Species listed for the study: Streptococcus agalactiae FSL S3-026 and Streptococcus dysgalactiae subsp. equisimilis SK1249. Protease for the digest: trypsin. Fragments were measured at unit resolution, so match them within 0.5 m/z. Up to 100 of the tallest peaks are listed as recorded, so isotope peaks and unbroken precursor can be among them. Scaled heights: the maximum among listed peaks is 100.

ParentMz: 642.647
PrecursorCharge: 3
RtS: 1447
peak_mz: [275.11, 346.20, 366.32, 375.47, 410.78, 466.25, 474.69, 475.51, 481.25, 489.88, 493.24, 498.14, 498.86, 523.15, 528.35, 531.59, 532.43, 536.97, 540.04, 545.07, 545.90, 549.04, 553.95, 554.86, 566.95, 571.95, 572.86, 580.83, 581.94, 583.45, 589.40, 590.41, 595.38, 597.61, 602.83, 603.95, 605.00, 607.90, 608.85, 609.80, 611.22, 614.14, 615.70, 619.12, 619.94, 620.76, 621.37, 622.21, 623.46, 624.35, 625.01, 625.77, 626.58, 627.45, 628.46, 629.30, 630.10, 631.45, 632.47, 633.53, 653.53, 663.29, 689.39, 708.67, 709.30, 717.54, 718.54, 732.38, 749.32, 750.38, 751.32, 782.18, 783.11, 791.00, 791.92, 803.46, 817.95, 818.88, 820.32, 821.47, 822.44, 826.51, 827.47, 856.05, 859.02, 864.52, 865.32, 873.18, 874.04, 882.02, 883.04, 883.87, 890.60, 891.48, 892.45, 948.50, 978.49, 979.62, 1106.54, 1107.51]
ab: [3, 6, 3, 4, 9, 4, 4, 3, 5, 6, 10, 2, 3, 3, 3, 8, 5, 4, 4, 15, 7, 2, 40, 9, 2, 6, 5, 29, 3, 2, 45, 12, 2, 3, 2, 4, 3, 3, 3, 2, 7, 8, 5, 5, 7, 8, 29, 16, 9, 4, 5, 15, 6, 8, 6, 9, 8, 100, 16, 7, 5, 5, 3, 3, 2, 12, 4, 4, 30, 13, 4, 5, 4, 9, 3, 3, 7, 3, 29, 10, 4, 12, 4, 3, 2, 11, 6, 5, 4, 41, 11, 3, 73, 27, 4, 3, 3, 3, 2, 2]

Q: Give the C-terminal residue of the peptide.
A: Lysine, symbol K.

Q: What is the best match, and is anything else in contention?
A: VVNHVNSNNQAQQM[Oxidation]AQK
Assignment confidence: 99%
Other possibilities: none found

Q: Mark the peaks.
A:
m/z 346.20: y3
m/z 493.24: y4
m/z 621.37: y5
m/z 749.32: y6
m/z 820.32: y7
m/z 410.78: y7^2+
m/z 948.50: y8
m/z 663.29: b6
m/z 978.49: b9
m/z 1106.54: b10
m/z 553.95: b10^2+
m/z 717.54: b13^2+
m/z 791.00: b14^2+
m/z 826.51: b15^2+
m/z 890.60: b16^2+
m/z 623.46: y11-18^2+
m/z 864.52: b8 or y15^2+
m/z 622.21: y5 isotope
m/z 821.47: y7 isotope